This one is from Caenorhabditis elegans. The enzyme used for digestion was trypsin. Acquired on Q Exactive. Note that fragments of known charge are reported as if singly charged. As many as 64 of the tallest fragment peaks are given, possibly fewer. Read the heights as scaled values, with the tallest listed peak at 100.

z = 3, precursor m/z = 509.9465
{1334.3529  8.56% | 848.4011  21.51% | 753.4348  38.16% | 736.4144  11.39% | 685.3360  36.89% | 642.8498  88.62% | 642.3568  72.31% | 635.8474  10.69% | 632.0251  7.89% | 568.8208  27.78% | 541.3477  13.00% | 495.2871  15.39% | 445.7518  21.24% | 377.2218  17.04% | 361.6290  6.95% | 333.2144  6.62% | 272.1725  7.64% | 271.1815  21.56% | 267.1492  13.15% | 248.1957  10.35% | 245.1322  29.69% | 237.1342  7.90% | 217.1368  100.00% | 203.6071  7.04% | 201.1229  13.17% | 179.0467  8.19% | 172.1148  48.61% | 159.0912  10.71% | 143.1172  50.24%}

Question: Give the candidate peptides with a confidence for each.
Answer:
#1 MLFFVHPDLRPR, probability 99%

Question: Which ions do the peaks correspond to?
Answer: 217.1368 a2, 237.1342 internal-VH, 245.1322 b2, 271.1815 y4^2, 272.1725 y2, 377.2218 y6^2, 445.7518 y7^2, 495.2871 y8^2, 568.8208 y9^2, 642.3568 y10^2, 736.4144 y6-NH3, 753.4348 y6

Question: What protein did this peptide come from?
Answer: Casein kinase II subunit beta (kin-10, P28548), residues 165 to 176.